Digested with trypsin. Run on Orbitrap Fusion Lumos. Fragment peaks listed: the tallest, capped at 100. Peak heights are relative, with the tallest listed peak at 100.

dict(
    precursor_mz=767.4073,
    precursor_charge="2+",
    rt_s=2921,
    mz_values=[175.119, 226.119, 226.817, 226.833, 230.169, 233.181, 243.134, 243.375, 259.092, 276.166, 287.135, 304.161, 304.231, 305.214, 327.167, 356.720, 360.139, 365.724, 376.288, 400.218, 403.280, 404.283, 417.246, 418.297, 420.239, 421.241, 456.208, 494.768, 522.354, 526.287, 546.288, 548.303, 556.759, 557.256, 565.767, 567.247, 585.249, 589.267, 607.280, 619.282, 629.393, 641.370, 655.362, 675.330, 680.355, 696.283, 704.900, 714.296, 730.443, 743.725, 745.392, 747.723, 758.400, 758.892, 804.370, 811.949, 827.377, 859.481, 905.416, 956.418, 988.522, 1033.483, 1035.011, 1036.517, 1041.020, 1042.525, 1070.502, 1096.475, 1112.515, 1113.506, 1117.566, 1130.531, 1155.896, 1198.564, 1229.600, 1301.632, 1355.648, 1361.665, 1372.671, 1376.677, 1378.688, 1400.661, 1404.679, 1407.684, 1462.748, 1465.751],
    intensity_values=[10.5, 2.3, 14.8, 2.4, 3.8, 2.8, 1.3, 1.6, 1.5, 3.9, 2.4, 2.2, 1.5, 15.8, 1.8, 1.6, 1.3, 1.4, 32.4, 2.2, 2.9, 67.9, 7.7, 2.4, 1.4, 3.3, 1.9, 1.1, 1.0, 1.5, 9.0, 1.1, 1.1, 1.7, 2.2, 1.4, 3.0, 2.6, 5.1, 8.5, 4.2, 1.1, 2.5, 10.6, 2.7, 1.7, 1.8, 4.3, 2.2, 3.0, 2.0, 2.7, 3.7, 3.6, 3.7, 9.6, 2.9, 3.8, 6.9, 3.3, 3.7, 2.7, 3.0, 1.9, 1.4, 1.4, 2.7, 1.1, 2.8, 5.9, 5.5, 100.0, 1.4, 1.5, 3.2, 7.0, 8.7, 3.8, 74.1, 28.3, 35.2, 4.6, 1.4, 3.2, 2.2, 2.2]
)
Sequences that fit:
1. [TMTpro]-VPQTEEELER (prob. 0.99)
Modifications: a TMTpro tag on the N-terminus; Elemental formula: C59[13C]7H109N15[15N]2O24; Calculated mass: 1532.8007 Da; Error: -0.4 ppm; Explained intensity: 54%; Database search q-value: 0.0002; Neutral mass: 1532.800 Da; Residues whose order the peaks leave open: none
Peak assignments: {"y9+": 1130.531, "b1+": 404.283, "a1+": 376.288, "tag ion": 305.214, "y5+": 675.330, "y1+": 175.119, "y4+": 546.288, "y3+": 417.246, "y7+": 905.416, "y9-NH3+": 1113.506, "b7+": 1117.566, "PQTEEE internal": 714.296, "b3+": 629.393, "b5+": 859.481, "precursor-H2O++": 758.400, "y6+": 804.370, "b6+": 988.522, "precursor-NH3++": 758.892, "PQTEE internal": 585.249, "y9-H2O+": 1112.515, "y8+": 1033.483, "y2-NH3+": 287.135, "PQ internal": 226.119, "y9++": 565.767, "y3-NH3+": 400.218, "b4+": 730.443, "y2+": 304.161, "PQTE internal": 456.208, "PQT internal": 327.167, "y9-NH3++": 557.256, "EE internal": 259.092, "EL internal": 243.134, "TEE internal": 360.139, "y9-H2O++": 556.759}